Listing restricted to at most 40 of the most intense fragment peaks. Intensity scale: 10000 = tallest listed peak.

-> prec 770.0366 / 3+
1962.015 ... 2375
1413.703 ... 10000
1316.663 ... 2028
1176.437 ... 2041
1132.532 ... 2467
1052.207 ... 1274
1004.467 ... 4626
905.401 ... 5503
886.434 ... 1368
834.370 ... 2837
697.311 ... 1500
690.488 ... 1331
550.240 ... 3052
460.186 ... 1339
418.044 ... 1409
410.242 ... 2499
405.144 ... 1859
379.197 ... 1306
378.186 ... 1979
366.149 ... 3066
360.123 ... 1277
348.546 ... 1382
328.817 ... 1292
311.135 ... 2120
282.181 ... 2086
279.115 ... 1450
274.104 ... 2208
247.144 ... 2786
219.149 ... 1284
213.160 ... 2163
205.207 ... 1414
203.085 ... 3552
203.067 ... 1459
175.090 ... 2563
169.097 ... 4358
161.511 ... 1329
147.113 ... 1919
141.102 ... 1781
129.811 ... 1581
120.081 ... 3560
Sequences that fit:
- MADSMFVIPALQVAHFQC[Carbamidomethyl]SR (prob. 99%)
Cleavages seen: 10 of 19
Source protein: Cocaine esterase (CES2, O00748)
Protein positions: 411-430
Observed mass: 2307.088 Da
Order taken from the database: M1-A2, D3-S4, M5-I8, A10-L11, Q17-R20
Fragment assignments: [(550.240, "y4"), (697.311, "y5"), (834.370, "y6"), (905.401, "y7"), (1004.467, "y8"), (1132.532, "y9"), (1316.663, "y11"), (1413.703, "y12"), (203.085, "b2"), (405.144, "b4"), (175.090, "a2"), (141.102, "PA-CO internal"), (169.097, "PA internal"), (203.067, "DS internal"), (213.160, "VI internal"), (219.149, "FV-CO internal"), (247.144, "FV internal"), (274.104, "ADS internal"), (279.115, "MF internal"), (282.181, "IPA internal"), (366.149, "SMF internal"), (378.186, "MFV internal"), (410.242, "PALQ internal"), (120.081, "F immonium")]

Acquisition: Sample organism: Homo sapiens. Sample conditions: clinical group: histologically normal; time: adult; material: liver; extract: basic reversed-phase peptide fractionation; method: basic reversed-phase fractionation, LTQ Orbitrap Elite; fraction: 11. Ions fragmented via HCD.